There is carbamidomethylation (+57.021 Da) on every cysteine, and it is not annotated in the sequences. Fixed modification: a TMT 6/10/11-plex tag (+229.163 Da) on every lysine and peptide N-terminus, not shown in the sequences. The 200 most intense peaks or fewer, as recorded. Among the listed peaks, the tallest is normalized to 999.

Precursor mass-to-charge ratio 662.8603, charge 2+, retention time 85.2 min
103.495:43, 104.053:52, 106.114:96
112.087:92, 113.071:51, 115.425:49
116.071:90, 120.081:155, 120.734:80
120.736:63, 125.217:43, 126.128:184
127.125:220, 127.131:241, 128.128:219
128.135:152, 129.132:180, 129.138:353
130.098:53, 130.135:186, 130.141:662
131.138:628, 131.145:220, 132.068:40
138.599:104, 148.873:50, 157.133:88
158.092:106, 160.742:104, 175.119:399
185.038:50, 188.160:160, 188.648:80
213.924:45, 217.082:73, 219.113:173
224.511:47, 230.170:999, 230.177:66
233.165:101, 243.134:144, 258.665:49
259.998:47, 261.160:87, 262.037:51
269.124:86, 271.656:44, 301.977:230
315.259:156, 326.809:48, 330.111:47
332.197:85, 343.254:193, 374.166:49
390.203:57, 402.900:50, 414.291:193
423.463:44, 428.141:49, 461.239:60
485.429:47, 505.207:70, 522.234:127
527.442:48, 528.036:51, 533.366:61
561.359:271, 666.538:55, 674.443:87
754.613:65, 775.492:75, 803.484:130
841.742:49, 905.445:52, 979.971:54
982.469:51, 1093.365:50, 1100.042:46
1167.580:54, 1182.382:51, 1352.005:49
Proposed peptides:
- IAFLEMSER (99%)
Modified residues: only the fixed ones
Theoretical neutral mass: 1323.7060 Da
Precursor error: +0.1 ppm
Explained intensity: 66%
Backbone bonds with an ion: 6 of 8
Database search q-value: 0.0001
Protein: RE67757p (Ski6, Q8SYC8)
Residues: 193-201
Species: Drosophila melanogaster
Peak identities:
ion	m/z
y1	175.119
y4	522.234
y8	982.469
b1	343.254
b2	414.291
b3	561.359
b4	674.443
b5	803.484
y1-NH3	158.092
y3-NH3	374.166
y4-NH3	505.207
a1	315.259
a3	533.366
a5	775.492
internal AFL	332.197
internal FLE	390.203
internal AFLE	461.239
immonium M	104.053
immonium R-NH3	112.087
immonium F	120.081
intact tag	230.170
reporter	126.128
reporter	127.125
reporter	127.131
reporter	128.128
reporter	128.135
reporter	129.132
reporter	129.138
reporter	130.135
reporter	130.141
reporter	131.138
reporter	131.145

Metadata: The origin of the sample is Drosophila melanogaster. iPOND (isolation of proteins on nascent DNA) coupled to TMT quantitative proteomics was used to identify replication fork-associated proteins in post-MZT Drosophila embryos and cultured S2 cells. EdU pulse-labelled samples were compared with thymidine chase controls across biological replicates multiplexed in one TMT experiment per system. Experimental condition: material: whole embryos; time: 3-5 h after egg laying (post-MZT); extract: iPOND streptavidin pull-down of EdU-labelled nascent chromatin; multiplexed conditions: EdU pulse and thymidine chase replicates. The enzyme used for digestion was trypsin. Fragmentation mode: HCD.